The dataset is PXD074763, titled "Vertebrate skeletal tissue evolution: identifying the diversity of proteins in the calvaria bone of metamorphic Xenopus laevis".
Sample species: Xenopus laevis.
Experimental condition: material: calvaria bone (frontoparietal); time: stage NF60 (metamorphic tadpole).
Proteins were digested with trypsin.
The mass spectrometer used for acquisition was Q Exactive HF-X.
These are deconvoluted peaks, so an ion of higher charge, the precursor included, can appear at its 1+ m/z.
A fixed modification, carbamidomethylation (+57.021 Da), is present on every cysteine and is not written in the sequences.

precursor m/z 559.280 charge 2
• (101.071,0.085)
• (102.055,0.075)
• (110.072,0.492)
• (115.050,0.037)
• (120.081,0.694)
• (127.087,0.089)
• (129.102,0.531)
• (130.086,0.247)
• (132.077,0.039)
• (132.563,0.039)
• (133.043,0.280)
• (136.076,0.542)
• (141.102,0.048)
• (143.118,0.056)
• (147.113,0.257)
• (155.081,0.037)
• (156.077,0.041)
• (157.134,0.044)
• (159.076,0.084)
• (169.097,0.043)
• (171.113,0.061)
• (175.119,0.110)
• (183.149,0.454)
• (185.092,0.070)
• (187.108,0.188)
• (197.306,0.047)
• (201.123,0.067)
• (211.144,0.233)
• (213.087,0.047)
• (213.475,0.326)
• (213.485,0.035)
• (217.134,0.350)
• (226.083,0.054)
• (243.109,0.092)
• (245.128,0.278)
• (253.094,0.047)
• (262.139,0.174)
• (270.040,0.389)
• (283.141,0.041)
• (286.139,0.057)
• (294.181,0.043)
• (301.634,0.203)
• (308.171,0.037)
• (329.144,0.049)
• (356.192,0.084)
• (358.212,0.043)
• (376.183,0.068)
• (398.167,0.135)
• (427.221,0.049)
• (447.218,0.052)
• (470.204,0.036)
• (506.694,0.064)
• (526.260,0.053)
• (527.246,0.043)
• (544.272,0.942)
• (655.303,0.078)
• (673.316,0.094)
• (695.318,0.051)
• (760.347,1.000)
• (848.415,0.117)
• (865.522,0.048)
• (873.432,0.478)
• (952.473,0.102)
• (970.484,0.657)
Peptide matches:
1. FPLSEPANDK - confident, 99%
Calculated mass: 1116.5451 Da; Matched intensity: 64%; Cleavages seen: 9 of 9; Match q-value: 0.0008; Stretches of unproven order: none
What each peak is: y7 760.347 | y5 544.272 | F immonium 120.081 | y9 970.484 | y1-H2O 129.102 | y8 873.432 | internal PL-CO 183.149 | a2 217.134 | b2 245.128 | y1 147.113 | y1-NH3 130.086 | internal PL 211.144 | y2 262.139 | internal PAND 398.167 | y9-H2O 952.473 | y6 673.316 | y6-H2O 655.303 | E immonium 102.055 | y3 376.183 | internal LS 201.123 | y5-H2O 526.260 | y4 447.218 | internal PLSE 427.221 | internal PA-CO 141.102 | internal PA 169.097 | b3 358.212 | y5-NH3 527.246 | internal PAN 283.141